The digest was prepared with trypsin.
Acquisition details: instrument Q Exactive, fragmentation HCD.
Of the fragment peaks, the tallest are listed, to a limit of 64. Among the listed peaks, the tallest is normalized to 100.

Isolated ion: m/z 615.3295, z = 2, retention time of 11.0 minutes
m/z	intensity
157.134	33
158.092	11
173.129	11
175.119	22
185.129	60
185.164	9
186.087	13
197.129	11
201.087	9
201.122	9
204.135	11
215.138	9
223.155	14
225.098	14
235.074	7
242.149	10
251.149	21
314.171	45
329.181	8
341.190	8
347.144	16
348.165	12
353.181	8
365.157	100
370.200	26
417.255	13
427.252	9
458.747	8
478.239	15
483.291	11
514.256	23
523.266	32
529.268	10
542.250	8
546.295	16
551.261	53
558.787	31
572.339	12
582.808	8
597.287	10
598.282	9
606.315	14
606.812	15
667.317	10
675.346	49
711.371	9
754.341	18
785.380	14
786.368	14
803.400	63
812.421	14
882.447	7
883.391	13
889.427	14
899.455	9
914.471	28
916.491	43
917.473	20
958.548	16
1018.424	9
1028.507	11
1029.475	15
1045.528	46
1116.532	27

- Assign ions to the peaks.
  803.400 y6
185.129 b2
675.346 y5
1045.528 y8
314.171 b3
916.491 y7
157.134 a2
523.266 y8²⁺
558.787 y9²⁺
514.256 y8-H2O²⁺
546.295 y4
606.812 precursor-NH3²⁺
786.368 y6-NH3
785.380 y6-H2O
606.315 precursor-H2O²⁺
417.255 y3
1028.507 y8-NH3
529.268 y4-NH3
242.149 internal LQ
201.087 internal AE
427.252 b4
899.455 y7-NH3
458.747 y7²⁺

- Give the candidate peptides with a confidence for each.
  LAELQEERNK
Confidence: confident, 99%

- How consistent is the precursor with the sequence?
  The calculated m/z equals 615.3279; accordingly, the error equals +2.7 ppm.

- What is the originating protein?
  RNA-binding protein Luc7-like 2 isoform X1 (LOC104233701, A0A1U7X6Y9, Nicotiana sylvestris), residues 307 to 316 (not unique: other genes encoding it, 1).